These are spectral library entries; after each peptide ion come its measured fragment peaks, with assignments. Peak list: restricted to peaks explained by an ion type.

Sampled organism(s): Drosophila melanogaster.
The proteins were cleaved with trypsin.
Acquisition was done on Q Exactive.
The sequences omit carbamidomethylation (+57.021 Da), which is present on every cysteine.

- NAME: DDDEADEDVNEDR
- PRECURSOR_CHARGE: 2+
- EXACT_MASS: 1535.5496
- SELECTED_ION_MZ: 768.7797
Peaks
991.39;100.0 [y(8)] 1062.42;82.1 [y(9)] 747.33;54.2 [y(6)] 346.09;45.3 [b(3)] 231.06;39.9 [b(2)]
245.08;37.7 [int. DE] 175.12;34.2 [y(1)] 632.30;27.3 [y(5)] 533.23;25.5 [y(4)] 876.38;22.4 [y(7)]
290.15;10.2 [y(2)] 316.11;10.0 [int. DEA]
END
Probability correct: 99%